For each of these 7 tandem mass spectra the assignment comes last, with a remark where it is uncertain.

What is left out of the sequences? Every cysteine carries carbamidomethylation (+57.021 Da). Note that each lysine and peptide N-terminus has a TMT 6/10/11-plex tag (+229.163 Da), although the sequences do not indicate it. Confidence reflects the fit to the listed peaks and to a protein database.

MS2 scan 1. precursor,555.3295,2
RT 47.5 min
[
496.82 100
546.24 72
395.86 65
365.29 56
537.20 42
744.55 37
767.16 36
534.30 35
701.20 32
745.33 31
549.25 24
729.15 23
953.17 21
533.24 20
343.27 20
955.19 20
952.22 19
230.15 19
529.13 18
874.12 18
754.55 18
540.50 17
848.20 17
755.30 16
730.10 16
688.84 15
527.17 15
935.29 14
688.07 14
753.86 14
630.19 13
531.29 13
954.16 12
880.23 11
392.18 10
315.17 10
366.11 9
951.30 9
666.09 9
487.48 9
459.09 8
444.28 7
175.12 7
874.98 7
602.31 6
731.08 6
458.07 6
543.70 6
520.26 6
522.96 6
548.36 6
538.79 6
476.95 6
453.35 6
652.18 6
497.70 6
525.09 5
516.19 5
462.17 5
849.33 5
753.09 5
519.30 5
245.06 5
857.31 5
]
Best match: LLSTGFSR (less likely, 30%); else VLTSAFSR (less likely, 10%)
The evidence is split between these peptides.
Observed mass: 1108.644 Da
Peaks accounted for (first sequence): p-H2O^2 at 546.24, y7 at 767.16, b5 at 701.20, b1 at 343.27, b6 at 848.20, b7 at 935.29, a1 at 315.17, y1 at 175.12, b3-H2O at 525.09, b6+i at 849.33, y2-NH3 at 245.06

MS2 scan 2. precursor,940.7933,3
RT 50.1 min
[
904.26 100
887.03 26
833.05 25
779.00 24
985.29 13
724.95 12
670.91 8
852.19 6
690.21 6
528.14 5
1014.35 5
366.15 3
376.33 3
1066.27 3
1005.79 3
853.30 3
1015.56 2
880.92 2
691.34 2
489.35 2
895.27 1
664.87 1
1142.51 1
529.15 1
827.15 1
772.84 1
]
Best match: unknown
Observed mass: 2819.358 Da

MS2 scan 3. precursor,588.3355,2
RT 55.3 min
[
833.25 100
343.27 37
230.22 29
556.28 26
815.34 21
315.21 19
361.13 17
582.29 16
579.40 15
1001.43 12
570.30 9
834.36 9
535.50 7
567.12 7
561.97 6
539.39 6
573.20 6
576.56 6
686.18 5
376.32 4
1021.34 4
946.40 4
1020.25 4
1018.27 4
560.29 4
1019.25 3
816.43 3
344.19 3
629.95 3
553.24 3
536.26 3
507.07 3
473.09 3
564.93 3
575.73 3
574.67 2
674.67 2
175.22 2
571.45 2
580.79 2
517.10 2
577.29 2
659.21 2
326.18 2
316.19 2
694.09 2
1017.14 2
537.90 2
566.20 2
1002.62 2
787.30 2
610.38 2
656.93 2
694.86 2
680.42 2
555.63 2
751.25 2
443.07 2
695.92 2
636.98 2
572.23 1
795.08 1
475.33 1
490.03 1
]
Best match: IPVFEGER (more likely than not, 65%)
Observed mass: 1174.656 Da
Peaks accounted for: y7 at 833.25, b1 at 343.27, b5 at 815.34, a1 at 315.21, y3 at 361.13, p-H2O^2 at 579.40, b7 at 1001.43, y7+i at 834.36, b3 at 539.39, b4 at 686.18, b5+i at 816.43, y4-NH3 at 473.09, b7+i at 1002.62

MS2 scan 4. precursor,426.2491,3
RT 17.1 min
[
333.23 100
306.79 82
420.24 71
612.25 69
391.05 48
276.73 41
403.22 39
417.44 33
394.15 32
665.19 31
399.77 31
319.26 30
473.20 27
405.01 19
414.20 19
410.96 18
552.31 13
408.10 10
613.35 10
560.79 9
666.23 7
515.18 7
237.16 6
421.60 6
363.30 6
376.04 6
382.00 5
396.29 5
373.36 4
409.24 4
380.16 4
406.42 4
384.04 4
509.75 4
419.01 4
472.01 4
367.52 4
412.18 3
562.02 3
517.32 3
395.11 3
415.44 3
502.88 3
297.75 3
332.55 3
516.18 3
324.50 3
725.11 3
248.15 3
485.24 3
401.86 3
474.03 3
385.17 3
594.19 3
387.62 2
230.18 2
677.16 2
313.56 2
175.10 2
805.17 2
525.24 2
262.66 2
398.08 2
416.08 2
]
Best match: GHQLPTAAPR (more likely than not, 80%)
Observed mass: 1275.725 Da
Peaks accounted for: b4^2 at 333.23, y6^2 at 306.79, p-H2O^3 at 420.24, y6 at 612.25, b3^2 at 276.73, b4 at 665.19, y4 at 414.20, b3 at 552.31, y6+i at 613.35, b4+i at 666.23, y5 at 515.18, y5+i at 516.18, y1 at 175.10

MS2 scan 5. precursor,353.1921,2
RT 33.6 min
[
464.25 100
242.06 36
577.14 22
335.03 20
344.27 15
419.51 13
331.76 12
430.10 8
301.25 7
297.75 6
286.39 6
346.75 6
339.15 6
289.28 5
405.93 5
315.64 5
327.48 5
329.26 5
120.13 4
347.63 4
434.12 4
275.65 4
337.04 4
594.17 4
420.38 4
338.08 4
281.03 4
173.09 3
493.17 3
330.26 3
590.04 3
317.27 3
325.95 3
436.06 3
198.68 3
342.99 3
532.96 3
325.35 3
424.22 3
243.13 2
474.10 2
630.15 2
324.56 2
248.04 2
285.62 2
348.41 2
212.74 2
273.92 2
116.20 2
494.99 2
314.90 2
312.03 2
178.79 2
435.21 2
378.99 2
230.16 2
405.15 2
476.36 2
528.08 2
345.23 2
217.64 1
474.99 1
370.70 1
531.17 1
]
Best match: no confident match
Observed mass: 704.370 Da

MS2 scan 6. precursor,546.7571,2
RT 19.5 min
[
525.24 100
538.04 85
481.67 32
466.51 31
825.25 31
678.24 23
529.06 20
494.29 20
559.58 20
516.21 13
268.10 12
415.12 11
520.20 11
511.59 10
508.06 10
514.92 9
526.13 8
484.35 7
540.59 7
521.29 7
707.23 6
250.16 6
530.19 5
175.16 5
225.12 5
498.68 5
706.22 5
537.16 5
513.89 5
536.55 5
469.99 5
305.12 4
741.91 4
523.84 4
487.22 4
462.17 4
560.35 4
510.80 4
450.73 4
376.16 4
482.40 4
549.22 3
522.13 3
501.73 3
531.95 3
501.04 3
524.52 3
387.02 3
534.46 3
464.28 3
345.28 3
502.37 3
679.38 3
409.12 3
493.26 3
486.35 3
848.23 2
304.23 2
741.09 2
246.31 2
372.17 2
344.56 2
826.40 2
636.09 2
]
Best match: no confident match
Observed mass: 1091.500 Da

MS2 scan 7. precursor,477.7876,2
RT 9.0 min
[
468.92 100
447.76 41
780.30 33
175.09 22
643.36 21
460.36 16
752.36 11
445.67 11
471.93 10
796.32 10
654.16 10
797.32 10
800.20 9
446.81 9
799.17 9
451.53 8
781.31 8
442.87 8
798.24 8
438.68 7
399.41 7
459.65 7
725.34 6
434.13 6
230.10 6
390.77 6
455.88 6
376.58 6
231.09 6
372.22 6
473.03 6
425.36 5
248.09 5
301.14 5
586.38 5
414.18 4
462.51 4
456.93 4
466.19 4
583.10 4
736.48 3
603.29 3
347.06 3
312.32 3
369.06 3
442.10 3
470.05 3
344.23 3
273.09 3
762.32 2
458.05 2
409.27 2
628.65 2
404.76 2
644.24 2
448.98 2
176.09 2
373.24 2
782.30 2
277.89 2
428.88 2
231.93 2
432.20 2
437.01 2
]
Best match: AATLGHR (more likely than not, 70%)
Observed mass: 953.561 Da
Peaks accounted for: p-H2O^2 at 468.92, b6 at 780.30, y1 at 175.09, b5 at 643.36, a6 at 752.36, y6 at 654.16, b6+i at 781.31, b2 at 372.22, b1 at 301.14, b4 at 586.38, y3 at 369.06, a2 at 344.23, a1 at 273.09, b6-H2O at 762.32, b5+i at 644.24, b2+i at 373.24

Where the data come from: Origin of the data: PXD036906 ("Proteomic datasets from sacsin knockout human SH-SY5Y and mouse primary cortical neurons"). The biological source of the sample is Mus musculus. The digesting enzyme was trypsin. Fragmentation | CID. Expect fragment mass errors of up to 0.5 m/z.